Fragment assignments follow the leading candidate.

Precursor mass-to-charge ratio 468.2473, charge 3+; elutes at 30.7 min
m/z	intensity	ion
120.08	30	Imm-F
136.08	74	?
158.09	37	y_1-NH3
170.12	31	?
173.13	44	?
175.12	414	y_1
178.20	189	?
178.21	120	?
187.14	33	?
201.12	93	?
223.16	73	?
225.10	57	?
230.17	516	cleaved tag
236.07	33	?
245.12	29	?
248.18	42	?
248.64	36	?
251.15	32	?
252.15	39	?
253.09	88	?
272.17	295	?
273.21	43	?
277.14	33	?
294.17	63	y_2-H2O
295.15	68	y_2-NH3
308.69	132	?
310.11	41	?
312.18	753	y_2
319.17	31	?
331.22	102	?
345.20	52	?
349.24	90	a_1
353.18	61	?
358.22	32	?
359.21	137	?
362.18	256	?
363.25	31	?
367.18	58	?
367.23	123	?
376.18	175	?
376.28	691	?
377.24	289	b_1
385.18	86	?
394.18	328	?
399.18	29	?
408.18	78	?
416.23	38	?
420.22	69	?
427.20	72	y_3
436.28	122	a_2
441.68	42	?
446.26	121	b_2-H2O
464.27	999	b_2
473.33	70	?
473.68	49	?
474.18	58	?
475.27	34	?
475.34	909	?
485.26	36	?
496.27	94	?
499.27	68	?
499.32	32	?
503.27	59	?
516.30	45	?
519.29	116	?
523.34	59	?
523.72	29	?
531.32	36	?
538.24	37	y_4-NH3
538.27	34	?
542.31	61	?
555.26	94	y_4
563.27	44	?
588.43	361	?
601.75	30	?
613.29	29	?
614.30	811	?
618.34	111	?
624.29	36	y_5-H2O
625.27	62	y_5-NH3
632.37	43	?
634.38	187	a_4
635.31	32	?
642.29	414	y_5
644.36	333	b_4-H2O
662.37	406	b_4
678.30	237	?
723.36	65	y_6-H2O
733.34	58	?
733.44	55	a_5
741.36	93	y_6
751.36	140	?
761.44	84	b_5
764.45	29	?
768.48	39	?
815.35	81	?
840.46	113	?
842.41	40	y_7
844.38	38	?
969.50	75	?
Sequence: [+229.1629]-FSPTVSQDHR
Confidence: confident
Elemental formula: C58[13C]4H96N17[15N]O19 | Monoisotopic mass: 1401.7204 Da | Error: -0.2 ppm | Backbone bonds with an ion: 9 of 9 | Source protein: E3 ubiquitin-protein ligase RNF213 (Rnf213, E9Q555) | Species: Mus musculus | Neutral mass: 1401.720 Da | Order not fixed by the main ion series: none

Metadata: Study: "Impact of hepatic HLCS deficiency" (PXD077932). This one is from Mus musculus. Experimental condition: run type: fraction series; material: liver; genotype: Hlcs floxed; time: 24 h fasted; tmt mix: eGFP-injected control and iCre-injected Hlcs liver knockout; fraction: 13. Proteins were subjected to digestion with trypsin. Mass spectrometer: Orbitrap Fusion Lumos. Fragmentation method: HCD.